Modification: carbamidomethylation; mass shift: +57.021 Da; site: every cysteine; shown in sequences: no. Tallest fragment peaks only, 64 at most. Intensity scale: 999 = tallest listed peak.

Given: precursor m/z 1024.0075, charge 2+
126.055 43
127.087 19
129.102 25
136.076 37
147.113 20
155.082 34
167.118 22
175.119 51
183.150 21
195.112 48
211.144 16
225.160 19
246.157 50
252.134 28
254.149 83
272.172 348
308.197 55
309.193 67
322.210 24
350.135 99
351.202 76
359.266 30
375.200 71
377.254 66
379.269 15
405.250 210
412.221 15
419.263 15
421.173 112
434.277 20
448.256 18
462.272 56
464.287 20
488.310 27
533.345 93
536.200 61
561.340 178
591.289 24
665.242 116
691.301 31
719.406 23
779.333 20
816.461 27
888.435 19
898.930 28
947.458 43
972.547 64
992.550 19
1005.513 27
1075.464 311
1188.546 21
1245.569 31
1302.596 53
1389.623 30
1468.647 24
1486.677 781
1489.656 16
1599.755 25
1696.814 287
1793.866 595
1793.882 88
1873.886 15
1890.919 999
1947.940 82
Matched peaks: 175.119: y1 +R, 246.157: y2 +A, 375.200: y3 +E, 691.301: y6 +NSD, 1075.464: y10, 1188.546: y11 +L, 1245.569: y12 +G, 1302.596: y13 +G, 1389.623: y14 +S, 1486.677: y15 +P, 1599.755: y16 +L, 1696.814: y17 +P, 1793.866: y18 +P, 1890.919: y19 +P, 1947.940: y20 +G, 254.149: b3 +VGP, 351.202: b4 +P, 448.256: b5 +P, 561.340: b6 +L, 972.547: b11, 888.435: y18-18^2, 1873.886: y19-17, 129.102: a2, 533.345: a6, 127.087: int GP-28, 155.082: int GP, 167.118: int PP-28, 183.150: int PL-28, 195.112: int PP, 211.144: int PL, 252.134: int GPP, 308.197: int PPL, 405.250: int PPPL, 412.221: int PSGGL
Leading candidate: VGPPPLPSGGLPGTENSDEAR (99%)
Modified residues: none
Chemical formula: C87H139N25O32
Matched intensity: 74%
Cleavages seen: 15 of 20
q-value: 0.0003
Source protein: Uncharacterized protein (BRADI_1g25430v3, A0A2K2DL14)
Residues: 128-148
Organism: Brachypodium distachyon
Neutral mass: 2046.000 Da

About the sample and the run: The material is from Brachypodium distachyon. Sample details: material: leaf; health: healthy; extract: co-immunoprecipitation eluate, in-gel trypsin digest. The peptides result from digestion with trypsin. MS used: Q Exactive HF. Multiply charged fragments may be listed at their singly charged m/z, since the data were charge-deconvoluted.